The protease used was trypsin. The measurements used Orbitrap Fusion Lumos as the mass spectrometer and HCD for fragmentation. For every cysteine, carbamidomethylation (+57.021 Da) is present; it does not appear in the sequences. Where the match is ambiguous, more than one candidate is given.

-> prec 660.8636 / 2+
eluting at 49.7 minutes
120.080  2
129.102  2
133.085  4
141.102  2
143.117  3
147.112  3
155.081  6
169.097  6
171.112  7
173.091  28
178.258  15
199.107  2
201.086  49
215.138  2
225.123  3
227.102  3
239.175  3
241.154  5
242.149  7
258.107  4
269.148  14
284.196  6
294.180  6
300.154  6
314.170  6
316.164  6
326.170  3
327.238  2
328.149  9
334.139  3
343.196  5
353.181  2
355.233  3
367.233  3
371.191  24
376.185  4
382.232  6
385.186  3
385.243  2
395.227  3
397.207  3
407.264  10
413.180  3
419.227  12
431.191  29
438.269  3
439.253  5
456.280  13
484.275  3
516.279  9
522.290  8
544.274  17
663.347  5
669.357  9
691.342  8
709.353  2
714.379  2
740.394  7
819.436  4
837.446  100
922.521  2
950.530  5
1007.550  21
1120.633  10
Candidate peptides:
- AELGLPAFDLFK (very high, 99%)
Chemical formula: C64H97N13O17
Monoisotopic mass: 1319.7125 Da
Error: +0.1 ppm
Share of listed intensity explained: 76%
Bonds covered: 10 of 11
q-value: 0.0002
Measured neutral mass: 1319.713 Da
Order not fixed by the main ion series: A1-E2
Peaks accounted for: 120.080 = imm. F, 129.102 = y1-H2O, 141.102 = internal-PA-CO, 143.117 = internal-LG-CO, 147.112 = y1, 169.097 = internal-PA, 171.112 = internal-LG, 173.091 = a2, 201.086 = b2, 284.196 = internal-LGL, 294.180 = y2, 300.154 = internal-ELG, 314.170 = b3, 316.164 = internal-PAF, 334.139 = internal-AFD, 343.196 = a4, 353.181 = b4-H2O, 371.191 = b4, 376.185 = internal-FDL, 407.264 = y3, 419.227 = y7++, 431.191 = internal-PAFD, 456.280 = a5, 484.275 = b5, 522.290 = y4, 544.274 = internal-PAFDL, 669.357 = y5, 691.342 = internal-PAFDLF, 740.394 = y6, 819.436 = y7-H2O, 837.446 = y7, 950.530 = y8, 1007.550 = y9, 1120.633 = y10